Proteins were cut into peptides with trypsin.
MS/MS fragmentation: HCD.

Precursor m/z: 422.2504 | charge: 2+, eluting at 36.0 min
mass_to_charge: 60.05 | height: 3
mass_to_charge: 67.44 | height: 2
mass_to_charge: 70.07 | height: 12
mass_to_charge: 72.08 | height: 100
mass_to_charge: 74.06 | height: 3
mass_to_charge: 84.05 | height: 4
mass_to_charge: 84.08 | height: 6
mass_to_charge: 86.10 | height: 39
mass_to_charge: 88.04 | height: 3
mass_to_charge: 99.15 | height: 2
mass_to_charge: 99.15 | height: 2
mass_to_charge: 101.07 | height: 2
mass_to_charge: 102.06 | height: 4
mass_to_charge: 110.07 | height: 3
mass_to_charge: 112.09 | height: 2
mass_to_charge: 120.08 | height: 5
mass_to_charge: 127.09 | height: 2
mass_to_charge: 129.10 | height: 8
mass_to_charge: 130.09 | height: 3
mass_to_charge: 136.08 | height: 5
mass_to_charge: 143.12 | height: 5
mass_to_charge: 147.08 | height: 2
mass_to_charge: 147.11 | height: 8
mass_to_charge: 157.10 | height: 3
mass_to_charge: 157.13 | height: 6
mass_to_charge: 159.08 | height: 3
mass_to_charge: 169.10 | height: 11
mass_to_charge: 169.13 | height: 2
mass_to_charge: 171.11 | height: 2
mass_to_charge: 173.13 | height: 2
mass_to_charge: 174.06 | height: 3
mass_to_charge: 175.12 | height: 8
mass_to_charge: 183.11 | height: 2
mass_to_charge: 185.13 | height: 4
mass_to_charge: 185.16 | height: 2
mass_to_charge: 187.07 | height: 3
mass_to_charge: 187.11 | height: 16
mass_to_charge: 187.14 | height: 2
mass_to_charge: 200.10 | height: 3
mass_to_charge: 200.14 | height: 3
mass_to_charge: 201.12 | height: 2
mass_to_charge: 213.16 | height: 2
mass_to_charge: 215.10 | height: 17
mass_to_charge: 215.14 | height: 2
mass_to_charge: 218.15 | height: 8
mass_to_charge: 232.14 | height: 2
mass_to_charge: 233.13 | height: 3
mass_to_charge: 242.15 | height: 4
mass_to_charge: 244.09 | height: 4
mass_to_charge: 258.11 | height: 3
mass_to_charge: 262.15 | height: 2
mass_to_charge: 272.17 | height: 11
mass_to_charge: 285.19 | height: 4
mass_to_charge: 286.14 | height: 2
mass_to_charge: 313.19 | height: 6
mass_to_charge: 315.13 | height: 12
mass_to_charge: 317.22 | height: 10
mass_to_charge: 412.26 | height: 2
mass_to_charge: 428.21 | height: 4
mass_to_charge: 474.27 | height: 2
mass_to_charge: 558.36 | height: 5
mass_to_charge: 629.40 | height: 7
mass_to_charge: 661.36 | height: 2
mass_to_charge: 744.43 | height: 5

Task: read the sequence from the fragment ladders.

Charge 2+ and m/z 422.2504 put the neutral mass of the precursor at 842.486 Da.

y series (read from the C-terminus; start 19.018, water plus a proton):
y1 147.11: +128.09 = K
y2 218.15: +71.04 = A
y3 317.22: +99.07 = V
y(n) 558.36: +241.14 = possibly L/I + Q (order not shown)
y(n) 629.40: +71.04 = A
y(n) 744.43: +115.03 = D
Spacing between the final y ion and MH+: 99.06 = V

With a proton (1.007) as the starting point, the b ladder from the N-terminus reads:
b2 215.10: +214.09 = possibly D + V (order not shown)
b3 286.14: +71.04 = A

Together the steps give VDA<gap 241.14>VAK, with each open stretch written as its mass.

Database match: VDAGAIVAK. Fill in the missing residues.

241.14 = GAI (calculated 241.143)
Calculated mass 842.486 Da; observed 842.486 Da.

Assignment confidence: high
Fragment annotation:
y_1 +K: 147.11
y_2 +A: 218.15
y_3 +V: 317.22
y_6 +GAI: 558.36
y_7 +A: 629.40
y_8 +D: 744.43
b_2 +VD: 215.10
b_3 +A: 286.14
y_1-H2O: 129.10
y_1-NH3: 130.09
y_2-H2O: 200.14
y_2-NH3: 201.12
a_2: 187.11
int. VA-CO: 143.12
int. AI-CO: 157.13
int. DA-CO: 159.08
int. VA: 171.11
int. AI: 185.13
int. IV-CO: 185.16
int. DA: 187.07
int. AGA: 200.10
int. IV: 213.16
int. GAI: 242.15
int. DAG: 244.09
int. AGAI: 313.19
int. DAGA: 315.13
V immonium: 72.08
K-NH3 immonium: 84.08
L/I immonium: 86.10
D immonium: 88.04